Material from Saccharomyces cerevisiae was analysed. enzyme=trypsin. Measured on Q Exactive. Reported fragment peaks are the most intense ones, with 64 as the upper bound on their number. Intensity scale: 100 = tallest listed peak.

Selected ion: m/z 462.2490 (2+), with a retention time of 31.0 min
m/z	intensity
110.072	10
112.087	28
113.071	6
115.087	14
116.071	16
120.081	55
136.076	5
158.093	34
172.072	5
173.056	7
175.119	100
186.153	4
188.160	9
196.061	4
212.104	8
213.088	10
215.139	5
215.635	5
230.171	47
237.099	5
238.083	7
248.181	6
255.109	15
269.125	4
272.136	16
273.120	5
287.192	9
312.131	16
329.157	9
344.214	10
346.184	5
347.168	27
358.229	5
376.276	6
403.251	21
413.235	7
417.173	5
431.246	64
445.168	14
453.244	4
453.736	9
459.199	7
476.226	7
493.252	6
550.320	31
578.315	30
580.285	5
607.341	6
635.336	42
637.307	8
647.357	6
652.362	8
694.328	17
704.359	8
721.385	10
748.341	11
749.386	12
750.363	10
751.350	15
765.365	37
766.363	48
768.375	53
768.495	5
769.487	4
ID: [TMT6plex]-GGSFGNR
Estimated probability: 0.99
Modified residues: a TMT 6/10/11-plex tag on the N-terminus
Molecular formula: C36[13C]4H63N12[15N]O12
Precursor mass error: +1.2 ppm
Share of listed intensity explained: 56%
Cleavages seen: 6 of 6
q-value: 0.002
Observed mass: 922.483 Da
Termini: one end was not made by the enzyme
Residues the ladder does not order: none
Fragment annotation: immonium R-NH3 at 112.087 | immonium F at 120.081 | y1-NH3 at 158.093 | int GN at 172.072 | y1 at 175.119 | cleaved tag at 230.171 | y2-NH3 at 272.136 | b1 at 287.192 | y3-NH3 at 329.157 | b2 at 344.214 | y3 at 346.184 | a3 at 403.251 | b3-H2O at 413.235 | b3 at 431.246 | parent-H2O++ at 453.244 | parent-NH3++ at 453.736 | y4-NH3 at 476.226 | y4 at 493.252 | a4 at 550.320 | b4 at 578.315 | y5 at 580.285 | a5 at 607.341 | b5 at 635.336 | y6 at 637.307 | a6 at 721.385 | b6 at 749.386